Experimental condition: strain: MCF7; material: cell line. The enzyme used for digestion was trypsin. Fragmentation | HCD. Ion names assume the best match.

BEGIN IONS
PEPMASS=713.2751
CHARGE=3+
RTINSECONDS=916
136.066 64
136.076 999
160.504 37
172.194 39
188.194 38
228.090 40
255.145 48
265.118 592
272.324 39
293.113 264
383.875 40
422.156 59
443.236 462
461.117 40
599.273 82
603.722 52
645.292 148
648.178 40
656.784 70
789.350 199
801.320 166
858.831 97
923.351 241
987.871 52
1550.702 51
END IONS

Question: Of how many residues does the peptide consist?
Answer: 18 residues.

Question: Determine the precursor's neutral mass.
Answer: In daltons, 2136.803, from (m/z − 1.00728) × 3.

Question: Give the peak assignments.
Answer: 443.236 y4 | 645.292 y6 | 789.350 y8 | 599.273 y11^2+ | 656.784 y12^2+ | 801.320 y14^2+ | 858.831 y15^2+ | 923.351 y16^2+ | 987.871 y17^2+ | 293.113 b2 | 422.156 b3 | 255.145 y2-17 | 265.118 a2 | 136.076 imm(Y)

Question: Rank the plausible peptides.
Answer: YEEDC(+57.02)EDRHDGSSN(+0.98)GNPR - confident, 99%

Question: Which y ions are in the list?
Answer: y4, y6, y8, y11, y12, y14, y15, y16 and y17.